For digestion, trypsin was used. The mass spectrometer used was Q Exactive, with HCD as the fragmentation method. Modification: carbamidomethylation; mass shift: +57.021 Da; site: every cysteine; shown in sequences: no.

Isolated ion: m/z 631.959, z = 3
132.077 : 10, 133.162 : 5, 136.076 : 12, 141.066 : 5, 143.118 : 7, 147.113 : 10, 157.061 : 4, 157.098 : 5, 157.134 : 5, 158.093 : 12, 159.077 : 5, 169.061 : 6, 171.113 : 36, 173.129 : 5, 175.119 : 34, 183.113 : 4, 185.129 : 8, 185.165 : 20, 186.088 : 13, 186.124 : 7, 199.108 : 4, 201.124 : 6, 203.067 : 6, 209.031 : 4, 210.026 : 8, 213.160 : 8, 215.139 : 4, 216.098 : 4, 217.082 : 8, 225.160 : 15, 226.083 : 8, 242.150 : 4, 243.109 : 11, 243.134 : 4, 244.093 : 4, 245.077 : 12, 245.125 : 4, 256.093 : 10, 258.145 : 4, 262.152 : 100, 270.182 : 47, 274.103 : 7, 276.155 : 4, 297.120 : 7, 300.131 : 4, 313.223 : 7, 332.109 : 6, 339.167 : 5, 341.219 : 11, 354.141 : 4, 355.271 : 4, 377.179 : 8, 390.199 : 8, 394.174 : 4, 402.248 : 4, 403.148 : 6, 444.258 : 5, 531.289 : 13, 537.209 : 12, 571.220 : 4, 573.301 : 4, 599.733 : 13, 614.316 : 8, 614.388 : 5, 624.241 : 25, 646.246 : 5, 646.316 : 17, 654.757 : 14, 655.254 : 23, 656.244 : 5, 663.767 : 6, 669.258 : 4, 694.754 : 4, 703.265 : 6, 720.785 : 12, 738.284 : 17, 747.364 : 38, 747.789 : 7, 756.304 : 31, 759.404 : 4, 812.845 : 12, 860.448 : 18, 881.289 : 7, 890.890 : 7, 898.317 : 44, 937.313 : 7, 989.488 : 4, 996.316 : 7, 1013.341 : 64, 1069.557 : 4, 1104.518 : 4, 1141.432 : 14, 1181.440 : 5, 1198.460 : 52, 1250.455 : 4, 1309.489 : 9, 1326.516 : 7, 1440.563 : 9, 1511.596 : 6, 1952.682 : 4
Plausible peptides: {"IGIVANNQNVCSSCDSR": "70%", "IGIVANQNNVCSSCDSR": "20%", "IGVIANNQNVCSSCDSR": "5%"}
Explained peaks under the best match: 262.15: y2, 270.18: int. GIV, 171.11: b2, 175.12: y1, 756.30: y13++, 624.24: y5, 655.25: y11-NH3++, 654.76: y11-H2O++, 158.09: y1-NH3, 720.79: y12++, 537.21: y4, 341.22: int. GIVA, 1440.56: y12, 1309.49: y11-NH3, 377.18: y3, 747.79: y13-NH3++, 143.12: a2, 890.89: y16++, 1326.52: y11, 1511.60: y13, 663.77: y11++, 245.13: y2-NH3, 300.13: int. ANN